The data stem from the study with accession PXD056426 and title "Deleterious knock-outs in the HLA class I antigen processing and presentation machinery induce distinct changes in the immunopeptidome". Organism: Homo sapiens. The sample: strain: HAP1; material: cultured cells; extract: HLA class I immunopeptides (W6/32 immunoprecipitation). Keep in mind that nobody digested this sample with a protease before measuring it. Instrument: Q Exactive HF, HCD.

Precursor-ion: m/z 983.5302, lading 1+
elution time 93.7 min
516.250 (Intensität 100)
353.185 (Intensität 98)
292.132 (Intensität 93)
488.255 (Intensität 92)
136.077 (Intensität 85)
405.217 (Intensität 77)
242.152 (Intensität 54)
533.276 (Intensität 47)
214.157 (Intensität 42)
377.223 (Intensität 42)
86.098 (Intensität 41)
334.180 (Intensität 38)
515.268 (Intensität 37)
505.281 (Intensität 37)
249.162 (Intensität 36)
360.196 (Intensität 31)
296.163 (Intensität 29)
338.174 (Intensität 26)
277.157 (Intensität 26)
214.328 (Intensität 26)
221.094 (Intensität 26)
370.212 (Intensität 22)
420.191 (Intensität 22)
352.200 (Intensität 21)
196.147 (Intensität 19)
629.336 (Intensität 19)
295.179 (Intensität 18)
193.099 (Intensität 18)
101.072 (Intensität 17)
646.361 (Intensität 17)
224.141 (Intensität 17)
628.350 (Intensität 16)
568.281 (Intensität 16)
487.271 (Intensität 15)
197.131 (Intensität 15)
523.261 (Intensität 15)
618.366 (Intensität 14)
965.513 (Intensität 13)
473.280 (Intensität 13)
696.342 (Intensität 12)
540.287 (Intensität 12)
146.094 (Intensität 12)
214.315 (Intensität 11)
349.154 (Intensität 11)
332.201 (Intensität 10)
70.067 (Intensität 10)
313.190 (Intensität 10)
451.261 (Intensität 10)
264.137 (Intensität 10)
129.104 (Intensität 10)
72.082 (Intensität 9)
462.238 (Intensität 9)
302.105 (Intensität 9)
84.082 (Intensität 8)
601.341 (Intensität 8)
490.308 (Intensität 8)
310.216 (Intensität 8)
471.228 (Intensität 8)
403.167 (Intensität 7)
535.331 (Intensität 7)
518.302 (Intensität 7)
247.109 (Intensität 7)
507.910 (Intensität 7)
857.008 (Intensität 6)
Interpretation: QIAGYLYGV (confidence 99%)
Modifications: none | Monoisotopic mass: 982.5124 Da | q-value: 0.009 | From protein: Pre-mRNA-processing-splicing factor 8 (PRPF8, Q6P2Q9) | Position in protein: 2123-2131 | Organism: Homo sapiens | Precursor neutral mass: 982.523 Da | Residues the ladder does not order: Q1-I2, Y7-V9
Labelled peaks: 338.174 -> y3, 451.261 -> y4, 242.152 -> b2, 313.190 -> b3, 370.212 -> b4, 533.276 -> b5, 646.361 -> b6, 352.200 -> b4-H2O, 353.185 -> b4-NH3, 515.268 -> b5-H2O, 516.250 -> b5-NH3, 628.350 -> b6-H2O, 629.336 -> b6-NH3, 101.072 -> a1, 214.157 -> a2, 505.281 -> a5, 618.366 -> a6, 965.513 -> precursor-H2O, 193.099 -> int. GY-CO, 221.094 -> int. GY, 249.162 -> int. YL-CO, 277.157 -> int. YL, 292.132 -> int. AGY, 334.180 -> int. GYL, 405.217 -> int. IAGY, 72.082 -> Imm-V, 86.098 -> Imm-L/I, 136.077 -> Imm-Y